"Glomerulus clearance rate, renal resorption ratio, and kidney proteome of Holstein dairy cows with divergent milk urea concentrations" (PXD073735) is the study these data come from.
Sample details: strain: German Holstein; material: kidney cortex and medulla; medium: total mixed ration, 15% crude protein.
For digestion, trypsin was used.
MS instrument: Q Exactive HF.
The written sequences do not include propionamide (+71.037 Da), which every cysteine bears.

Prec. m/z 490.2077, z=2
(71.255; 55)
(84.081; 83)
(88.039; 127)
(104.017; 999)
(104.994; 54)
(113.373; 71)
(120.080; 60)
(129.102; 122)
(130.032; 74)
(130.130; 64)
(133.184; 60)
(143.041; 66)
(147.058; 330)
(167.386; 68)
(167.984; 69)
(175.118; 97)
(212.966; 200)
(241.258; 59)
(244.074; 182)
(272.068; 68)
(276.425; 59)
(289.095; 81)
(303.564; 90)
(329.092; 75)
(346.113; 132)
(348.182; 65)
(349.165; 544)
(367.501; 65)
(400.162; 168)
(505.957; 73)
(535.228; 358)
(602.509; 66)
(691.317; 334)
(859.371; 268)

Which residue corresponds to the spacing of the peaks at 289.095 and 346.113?
Measured gap 57.018 versus residue mass 57.021: a match to glycine (G).

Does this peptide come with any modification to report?
None.

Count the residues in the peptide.
Residues: 8.

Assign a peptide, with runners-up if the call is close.
* CNGVADCR (99%)

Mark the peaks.
349.165 is y2 | 535.228 is y4 | 691.317 is y6 | 147.058 is a1 | 346.113 is b3 | 88.039 is imm D | 175.118 is y1 | 289.095 is b2 | 329.092 is b3-NH3 | 272.068 is b2-NH3

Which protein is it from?
Low-density lipoprotein receptor-related protein 2 (LRP2, F1N6H1), residues 3814 to 3821.